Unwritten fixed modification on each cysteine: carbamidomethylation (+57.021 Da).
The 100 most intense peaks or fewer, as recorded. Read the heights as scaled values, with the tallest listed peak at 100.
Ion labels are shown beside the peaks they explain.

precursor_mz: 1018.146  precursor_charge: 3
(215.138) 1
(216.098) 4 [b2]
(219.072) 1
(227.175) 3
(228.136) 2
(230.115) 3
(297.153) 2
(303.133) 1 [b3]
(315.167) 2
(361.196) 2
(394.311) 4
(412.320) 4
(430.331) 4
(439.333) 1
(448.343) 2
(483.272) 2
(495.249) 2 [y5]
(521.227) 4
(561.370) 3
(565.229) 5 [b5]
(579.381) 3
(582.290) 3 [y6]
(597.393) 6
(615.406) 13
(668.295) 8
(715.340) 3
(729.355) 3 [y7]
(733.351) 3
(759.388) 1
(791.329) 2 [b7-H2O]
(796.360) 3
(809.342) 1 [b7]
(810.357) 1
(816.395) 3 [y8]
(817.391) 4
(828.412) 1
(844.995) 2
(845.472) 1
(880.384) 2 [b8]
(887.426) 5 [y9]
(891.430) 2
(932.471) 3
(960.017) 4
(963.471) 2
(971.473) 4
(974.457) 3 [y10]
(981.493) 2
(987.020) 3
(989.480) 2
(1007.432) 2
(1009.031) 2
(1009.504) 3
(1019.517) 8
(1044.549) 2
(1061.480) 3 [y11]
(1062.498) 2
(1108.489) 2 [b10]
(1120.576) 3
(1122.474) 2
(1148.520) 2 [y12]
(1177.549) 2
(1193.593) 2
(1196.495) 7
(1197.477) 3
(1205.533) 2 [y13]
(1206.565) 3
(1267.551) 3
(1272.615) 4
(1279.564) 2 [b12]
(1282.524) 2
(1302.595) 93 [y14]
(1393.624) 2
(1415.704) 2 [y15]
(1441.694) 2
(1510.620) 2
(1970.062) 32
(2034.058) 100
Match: SQSFDPFADLGNLGSTLPGSSSASFSGSGFK [0.99]
Calculated monoisotopic mass: 3051.4098 Da; Backbone bonds with an ion: 18 of 30; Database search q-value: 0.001; Protein match: Cyclin-G-associated kinase isoform X1 (gak, A0ACD6B7L2); Measured neutral mass: 3051.416 Da; Residues whose order the peaks leave open: S1-Q2, F4-D5, P6-F7, D9-L10, G11-N12, L13-T16, G27-K31

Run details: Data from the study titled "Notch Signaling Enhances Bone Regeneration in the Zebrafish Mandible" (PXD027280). This sample is of Danio rerio origin. The sample: material: regenerating mandible tissue. The digesting enzyme was trypsin. Acquired on Q Exactive HF. Charge deconvolution was applied to those fragments whose charge was readable.